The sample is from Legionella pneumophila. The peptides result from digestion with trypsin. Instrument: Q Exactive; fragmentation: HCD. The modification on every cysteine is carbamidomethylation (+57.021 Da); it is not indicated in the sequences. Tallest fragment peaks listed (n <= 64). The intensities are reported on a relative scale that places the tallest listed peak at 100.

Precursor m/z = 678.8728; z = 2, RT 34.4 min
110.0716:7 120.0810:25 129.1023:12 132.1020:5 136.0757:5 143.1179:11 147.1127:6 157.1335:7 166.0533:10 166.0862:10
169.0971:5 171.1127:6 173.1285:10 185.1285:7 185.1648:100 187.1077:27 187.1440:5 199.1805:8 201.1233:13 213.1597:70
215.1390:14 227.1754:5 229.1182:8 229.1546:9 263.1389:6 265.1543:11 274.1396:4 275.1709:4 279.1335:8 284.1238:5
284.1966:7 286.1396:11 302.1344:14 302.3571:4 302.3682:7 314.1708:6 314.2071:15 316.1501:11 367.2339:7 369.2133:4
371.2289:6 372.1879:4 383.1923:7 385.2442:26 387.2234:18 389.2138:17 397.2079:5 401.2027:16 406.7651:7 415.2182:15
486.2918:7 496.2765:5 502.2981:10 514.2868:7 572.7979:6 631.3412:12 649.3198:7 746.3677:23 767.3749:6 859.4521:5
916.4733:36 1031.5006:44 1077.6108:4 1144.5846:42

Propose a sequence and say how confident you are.
1. LVIDGLDELNQK (prob. 99%)

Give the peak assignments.
147.1127 y1 | 275.1709 y2 | 389.2138 y3 | 502.2981 y4 | 631.3412 y5 | 746.3677 y6 | 859.4521 y7 | 916.4733 y8 | 1031.5006 y9 | 1144.5846 y10 | 572.7979 y10++ | 213.1597 b2 | 129.1023 y1-H2O | 372.1879 y3-NH3 | 185.1648 a2 | 143.1179 GL-CO internal | 171.1127 GL internal | 201.1233 ID-CO internal | 229.1182 ID internal | 286.1396 IDG internal

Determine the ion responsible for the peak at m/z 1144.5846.
Peak at m/z 1144.5846, assigned y10: the last 10 residues (IDGLDELNQK), charge 1+.

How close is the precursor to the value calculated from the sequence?
Referenced to the computed m/z of 678.8721, the error is +1.0 ppm.

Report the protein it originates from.
Two component histidine kinase, GGDEF domain protein/EAL domain protein (csrD, A0A378K697), residues 273 to 284; the same sequence is also encoded elsewhere (other genes: 5).

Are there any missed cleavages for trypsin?
It has none.